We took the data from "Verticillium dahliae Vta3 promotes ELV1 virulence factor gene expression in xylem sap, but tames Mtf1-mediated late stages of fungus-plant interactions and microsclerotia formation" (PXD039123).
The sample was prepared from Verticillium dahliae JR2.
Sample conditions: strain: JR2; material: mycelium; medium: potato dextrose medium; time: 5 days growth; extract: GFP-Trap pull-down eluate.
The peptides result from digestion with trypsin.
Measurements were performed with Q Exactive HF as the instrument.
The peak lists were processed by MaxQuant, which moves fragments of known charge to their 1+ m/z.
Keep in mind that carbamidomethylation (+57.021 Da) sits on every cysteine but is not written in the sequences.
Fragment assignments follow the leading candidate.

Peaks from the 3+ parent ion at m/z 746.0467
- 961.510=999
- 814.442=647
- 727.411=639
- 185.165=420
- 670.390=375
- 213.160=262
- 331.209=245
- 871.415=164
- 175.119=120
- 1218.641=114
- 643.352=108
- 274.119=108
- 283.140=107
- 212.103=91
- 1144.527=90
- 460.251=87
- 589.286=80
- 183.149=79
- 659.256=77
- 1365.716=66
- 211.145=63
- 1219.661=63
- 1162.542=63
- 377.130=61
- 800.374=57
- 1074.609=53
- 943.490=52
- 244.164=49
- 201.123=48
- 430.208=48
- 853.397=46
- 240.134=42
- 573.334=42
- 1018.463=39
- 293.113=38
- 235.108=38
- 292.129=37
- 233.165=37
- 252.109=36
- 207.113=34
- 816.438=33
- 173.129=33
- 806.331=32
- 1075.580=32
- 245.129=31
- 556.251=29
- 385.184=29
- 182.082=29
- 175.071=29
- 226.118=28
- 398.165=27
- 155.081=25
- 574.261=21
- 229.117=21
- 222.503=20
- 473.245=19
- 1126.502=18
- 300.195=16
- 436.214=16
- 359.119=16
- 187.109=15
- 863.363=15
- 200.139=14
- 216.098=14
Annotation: y(1) +R (175.119), y(3) +GV (331.209), y(4) +E (460.251), y(5) +L (573.334), y(6) +P (670.390), y(7) +G (727.411), y(8) +S (814.442), y(9) +F (961.510), y(12) +GSI (1218.641), y(13) +F (1365.716), b(2) +IV (213.160), b(3) +S (300.195), b(6) +SSD (589.286), b(8) +PN (800.374), b(9) +A (871.415), b(12) +FGS (1162.542), y(9)-H2O (943.490), b(9)-H2O (853.397), b(12)-H2O (1144.527), a(2) (185.165), internal GP (155.081), internal SI-CO (173.129), internal SS (175.071), internal PL-CO (183.149), internal VS (187.109), internal SI (201.123), internal FS-CO (207.113), internal PL (211.145), internal PN (212.103), internal FS (235.108), internal FGS-H2O (274.119), internal PNA (283.140), internal FGS (292.129), internal SSSD (377.130), internal DPNA (398.165), internal PNAF (430.208), internal PNAFGS (574.261)
Best hit: IVSSSDPNAFGSIFSGPLEGVR (confident)
PTMs: none | Monoisotopic mass: 2235.1172 Da | Matched intensity: 85% | Bonds covered: 15 of 21 | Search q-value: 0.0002 | Protein's organism: Verticillium dahliae